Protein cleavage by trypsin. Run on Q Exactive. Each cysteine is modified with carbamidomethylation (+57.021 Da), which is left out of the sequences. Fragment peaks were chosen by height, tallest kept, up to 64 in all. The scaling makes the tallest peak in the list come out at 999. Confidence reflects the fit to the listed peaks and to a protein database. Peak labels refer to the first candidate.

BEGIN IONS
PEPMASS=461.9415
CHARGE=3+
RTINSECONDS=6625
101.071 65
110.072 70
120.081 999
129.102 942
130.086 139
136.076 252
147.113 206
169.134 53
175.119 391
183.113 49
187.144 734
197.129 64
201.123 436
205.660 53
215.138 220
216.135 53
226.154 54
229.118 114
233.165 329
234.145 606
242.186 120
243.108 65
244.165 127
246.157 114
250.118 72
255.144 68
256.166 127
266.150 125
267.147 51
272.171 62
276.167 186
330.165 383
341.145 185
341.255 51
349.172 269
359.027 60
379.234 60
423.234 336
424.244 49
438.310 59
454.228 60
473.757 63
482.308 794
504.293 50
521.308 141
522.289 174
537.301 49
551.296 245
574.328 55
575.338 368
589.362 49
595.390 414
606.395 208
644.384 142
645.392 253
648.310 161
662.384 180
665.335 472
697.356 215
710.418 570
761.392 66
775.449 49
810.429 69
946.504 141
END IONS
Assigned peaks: 175.119 is y1, 276.167 is y2, 423.234 is y3, 551.296 is y4, 665.335 is y5, 946.504 is y8, 473.757 is y8^2, 522.289 is y9^2, 424.244 is y11^3, 242.186 is b2, 341.255 is b3, 438.310 is b4, 606.395 is b6, 267.147 is y4-H2O^2, 648.310 is y5-NH3, 761.392 is y6-NH3, 589.362 is b6-NH3, 266.150 is PPA internal, 379.234 is PPAL internal, 101.071 is immonium Q, 120.081 is immonium F
Proposed sequence: LKVPPALNQFTR
Probability correct: 0.99
Modifications: none; Formula: C64H106N18O16; Calculated mass: 1382.8034 Da; Matched intensity: 30%; Bond coverage: 10 of 11; Protein: 60S ribosomal protein L7a (SHCRBa_044_D02_R_210, A0A059PZK8); Position in protein: 66-77; Neutral mass: 1382.803 Da; Order not shown by the fragments: P5-A6